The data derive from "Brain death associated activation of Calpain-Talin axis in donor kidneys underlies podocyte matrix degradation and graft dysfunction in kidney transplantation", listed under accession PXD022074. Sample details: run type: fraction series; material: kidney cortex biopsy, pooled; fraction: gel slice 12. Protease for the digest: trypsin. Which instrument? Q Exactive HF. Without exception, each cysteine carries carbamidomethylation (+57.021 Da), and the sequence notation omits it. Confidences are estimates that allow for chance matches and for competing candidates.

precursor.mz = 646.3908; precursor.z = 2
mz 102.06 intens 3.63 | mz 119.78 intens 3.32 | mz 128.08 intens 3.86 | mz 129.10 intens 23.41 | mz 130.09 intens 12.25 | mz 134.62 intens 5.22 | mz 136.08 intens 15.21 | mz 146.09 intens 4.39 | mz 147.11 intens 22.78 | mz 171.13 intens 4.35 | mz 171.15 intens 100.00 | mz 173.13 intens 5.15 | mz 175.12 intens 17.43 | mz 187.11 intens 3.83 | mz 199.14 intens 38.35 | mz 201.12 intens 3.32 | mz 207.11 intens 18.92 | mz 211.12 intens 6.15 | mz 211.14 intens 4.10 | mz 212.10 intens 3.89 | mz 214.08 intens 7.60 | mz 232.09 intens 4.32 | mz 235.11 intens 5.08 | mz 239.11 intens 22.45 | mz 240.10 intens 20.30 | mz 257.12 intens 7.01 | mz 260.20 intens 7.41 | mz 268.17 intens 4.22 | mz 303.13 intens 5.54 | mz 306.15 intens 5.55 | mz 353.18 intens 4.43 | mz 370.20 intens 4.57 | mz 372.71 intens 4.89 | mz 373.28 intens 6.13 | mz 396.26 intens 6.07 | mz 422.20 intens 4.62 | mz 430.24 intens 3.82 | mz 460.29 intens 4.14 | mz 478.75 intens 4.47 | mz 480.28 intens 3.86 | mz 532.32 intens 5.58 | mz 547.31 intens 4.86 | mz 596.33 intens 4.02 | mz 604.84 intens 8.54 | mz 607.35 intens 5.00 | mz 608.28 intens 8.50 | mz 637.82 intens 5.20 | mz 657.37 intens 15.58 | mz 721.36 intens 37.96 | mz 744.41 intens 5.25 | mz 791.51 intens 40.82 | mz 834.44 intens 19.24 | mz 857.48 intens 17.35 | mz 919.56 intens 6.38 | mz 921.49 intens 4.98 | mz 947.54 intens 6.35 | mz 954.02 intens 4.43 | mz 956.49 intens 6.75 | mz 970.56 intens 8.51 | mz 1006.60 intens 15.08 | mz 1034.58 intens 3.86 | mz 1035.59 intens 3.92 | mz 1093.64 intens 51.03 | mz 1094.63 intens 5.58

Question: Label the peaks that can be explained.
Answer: 129.10 y1-H2O, 130.09 y1-NH3, 147.11 y1, 171.15 a2, 187.11 int(VS), 199.14 b2, 214.08 int(SSG-H2O), 232.09 int(SSG), 260.20 y2, 268.17 b3-H2O, 303.13 int(SSGA), 306.15 int(APH), 373.28 y3, 396.26 y7^2+, 460.29 y9^2+, 532.32 int(PHAIL), 547.31 y11^2+, 791.51 y7, 919.56 y9, 1006.60 y10, 1093.64 y11

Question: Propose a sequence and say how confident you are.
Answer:
* VVSSGAPHAILLK (confidence 99%)

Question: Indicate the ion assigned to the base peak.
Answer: Identity of m/z 171.15: a2 - the first 2 residues (VV), charge 1+, minus CO.

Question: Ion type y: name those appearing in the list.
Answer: y1, y2, y3, y7, y9, y10 and y11.

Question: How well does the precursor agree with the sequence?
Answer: Calc. m/z 646.3903, error +0.8 ppm.